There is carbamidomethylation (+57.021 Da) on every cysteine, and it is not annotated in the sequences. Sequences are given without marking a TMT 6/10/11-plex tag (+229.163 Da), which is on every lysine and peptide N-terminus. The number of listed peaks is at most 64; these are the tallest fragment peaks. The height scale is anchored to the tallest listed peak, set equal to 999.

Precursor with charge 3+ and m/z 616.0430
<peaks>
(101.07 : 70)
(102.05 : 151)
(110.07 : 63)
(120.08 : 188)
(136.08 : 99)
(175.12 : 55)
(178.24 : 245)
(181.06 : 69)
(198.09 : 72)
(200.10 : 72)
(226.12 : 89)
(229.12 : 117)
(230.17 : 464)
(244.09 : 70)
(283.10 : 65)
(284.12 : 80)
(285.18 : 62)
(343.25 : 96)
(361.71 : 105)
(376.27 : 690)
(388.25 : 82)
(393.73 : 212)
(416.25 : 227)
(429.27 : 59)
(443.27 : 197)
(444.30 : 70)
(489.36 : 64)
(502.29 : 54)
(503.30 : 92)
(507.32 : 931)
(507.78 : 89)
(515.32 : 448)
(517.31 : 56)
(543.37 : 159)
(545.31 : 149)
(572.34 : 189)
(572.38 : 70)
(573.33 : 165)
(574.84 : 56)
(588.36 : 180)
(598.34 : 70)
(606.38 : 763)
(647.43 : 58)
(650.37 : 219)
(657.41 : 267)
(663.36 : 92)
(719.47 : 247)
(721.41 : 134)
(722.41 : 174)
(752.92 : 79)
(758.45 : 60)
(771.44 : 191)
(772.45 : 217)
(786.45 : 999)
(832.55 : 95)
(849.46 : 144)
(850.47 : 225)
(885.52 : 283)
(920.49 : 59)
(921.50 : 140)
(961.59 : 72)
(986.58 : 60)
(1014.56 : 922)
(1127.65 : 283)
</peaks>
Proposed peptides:
- ITVNEVELLVMK | high
PTMs: only the fixed ones; Elemental formula: C78[13C]8H150N16[15N]2O23S; Theoretical neutral mass: 1845.1051 Da; Mass error: +1.1 ppm; Source protein: 26S proteasome non-ATPase regulatory subunit 13 (PSMD13, A0ABI7W4U7); Location: 302-313; Precursor neutral mass: 1845.107 Da
Fragment matches: 786.45 = b5, 507.32 = y2, 1014.56 = b7, 606.38 = y3, 376.27 = y1, 230.17 = tag ion, 1127.65 = b8, 885.52 = b6, 657.41 = b4, 719.47 = y4, 543.37 = b3, 102.05 = imm(E), 229.12 = internal-EV, 343.25 = b1, 832.55 = y5, 961.59 = y6, 444.30 = b2, 244.09 = internal-NE, 758.45 = a5

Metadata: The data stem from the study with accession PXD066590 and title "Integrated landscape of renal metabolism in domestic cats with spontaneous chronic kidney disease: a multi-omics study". The sample under study is from Felis catus. Experimental condition: material: kidney cortex. The protease used was trypsin. Note that the instrument was Orbitrap Fusion Lumos.